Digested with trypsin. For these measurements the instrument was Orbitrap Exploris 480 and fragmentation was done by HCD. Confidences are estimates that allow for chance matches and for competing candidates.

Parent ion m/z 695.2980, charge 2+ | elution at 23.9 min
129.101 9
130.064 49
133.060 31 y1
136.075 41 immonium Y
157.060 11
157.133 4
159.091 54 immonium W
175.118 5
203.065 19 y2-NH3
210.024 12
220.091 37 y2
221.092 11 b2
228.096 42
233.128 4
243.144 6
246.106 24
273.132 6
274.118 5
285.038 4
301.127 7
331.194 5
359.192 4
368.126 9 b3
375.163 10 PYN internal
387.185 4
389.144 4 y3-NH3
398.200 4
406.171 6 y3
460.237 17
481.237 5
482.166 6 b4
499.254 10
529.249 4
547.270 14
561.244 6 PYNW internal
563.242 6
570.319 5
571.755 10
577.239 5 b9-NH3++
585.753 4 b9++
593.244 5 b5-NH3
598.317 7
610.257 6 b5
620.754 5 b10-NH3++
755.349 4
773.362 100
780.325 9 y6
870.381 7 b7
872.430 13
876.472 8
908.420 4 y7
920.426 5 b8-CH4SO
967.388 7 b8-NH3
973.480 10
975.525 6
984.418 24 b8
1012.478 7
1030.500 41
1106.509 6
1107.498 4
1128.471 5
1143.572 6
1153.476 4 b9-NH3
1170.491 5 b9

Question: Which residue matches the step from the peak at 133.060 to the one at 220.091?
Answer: It works out to 87.031, which fits serine (S) (residue mass 87.032).

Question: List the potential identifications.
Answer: YGM(ox)NKPYNWSN (prob. 99%)